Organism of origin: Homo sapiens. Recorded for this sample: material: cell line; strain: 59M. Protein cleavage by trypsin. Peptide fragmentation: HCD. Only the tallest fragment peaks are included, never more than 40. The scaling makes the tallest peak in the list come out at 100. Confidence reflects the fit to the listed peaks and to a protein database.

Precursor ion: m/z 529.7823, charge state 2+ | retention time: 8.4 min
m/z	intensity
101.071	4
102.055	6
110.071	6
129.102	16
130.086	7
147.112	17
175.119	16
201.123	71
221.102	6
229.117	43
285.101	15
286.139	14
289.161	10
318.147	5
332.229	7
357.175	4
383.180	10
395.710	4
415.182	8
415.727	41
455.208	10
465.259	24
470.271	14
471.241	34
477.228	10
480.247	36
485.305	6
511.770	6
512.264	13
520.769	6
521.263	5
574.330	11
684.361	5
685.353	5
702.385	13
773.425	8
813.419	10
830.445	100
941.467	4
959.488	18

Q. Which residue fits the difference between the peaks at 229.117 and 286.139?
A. Spacing 57.022 -> glycine (G), residue mass 57.021.

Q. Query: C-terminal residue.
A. K = lysine.

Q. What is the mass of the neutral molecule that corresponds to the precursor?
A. Applying (m/z − 1.00728) × 2 yields 1057.550 Da.

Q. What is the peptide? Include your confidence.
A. VEGAQNQGKK
Chance of being right: 99%

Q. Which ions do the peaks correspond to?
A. 147.112: y1 +K, 332.229: y3 +GK, 574.330: y5 +NQ, 702.385: y6 +Q, 773.425: y7 +A, 830.445: y8 +G, 415.727: y8 2+, 959.488: y9 +E, 480.247: y9 2+, 229.117: b2 +VE, 286.139: b3 +G, 357.175: b4 +A, 129.102: y1-H2O, 130.086: y1-NH3, 813.419: y8-NH3, 471.241: y9-H2O 2+, 201.123: a2, 521.263: parent-NH3 2+, 101.071: immonium Q, 102.055: immonium E

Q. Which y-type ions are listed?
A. y1, y3, y5, y6, y7, y8 and y9.